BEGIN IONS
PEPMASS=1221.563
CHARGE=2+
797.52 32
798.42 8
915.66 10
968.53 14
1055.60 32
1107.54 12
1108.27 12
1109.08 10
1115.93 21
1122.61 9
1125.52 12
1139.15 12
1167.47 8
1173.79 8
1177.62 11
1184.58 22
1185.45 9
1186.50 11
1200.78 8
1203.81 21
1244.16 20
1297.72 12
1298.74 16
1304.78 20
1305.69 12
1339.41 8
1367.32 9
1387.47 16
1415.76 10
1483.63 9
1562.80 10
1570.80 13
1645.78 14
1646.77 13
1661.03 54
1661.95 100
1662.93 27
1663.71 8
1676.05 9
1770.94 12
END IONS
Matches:
1. EGQEEVAESWLESGNPWEIPR (90%)
Formula: C107H156N28O38
Explained intensity: 27%
Cleavages seen: 7 of 20
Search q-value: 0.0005
From protein: Alpha-1,4 glucan phosphorylase (KP509_11G073600, A0A8T2TR40)
Organism: Ceratopteris richardii
Precursor neutral mass: 2441.111 Da
Ions assigned:
797.52 → y6
798.42 → y6 M+1
968.53 → y8
1055.60 → y9
1184.58 → y10
1185.45 → y10 M+1
1297.72 → y11
1570.80 → y13
1645.78 → b15
1646.77 → b15 M+1
1770.94 → y15

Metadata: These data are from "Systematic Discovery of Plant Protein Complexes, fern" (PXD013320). Sample source (organism): Ceratopteris richardii. Recorded for this sample: run type: fraction series; material: frond extract; extract: native extract, size exclusion chromatography. Proteolysis: trypsin. The mass spectrometer was Orbitrap Fusion. MS2 resolution: low (0.5 m/z tolerance).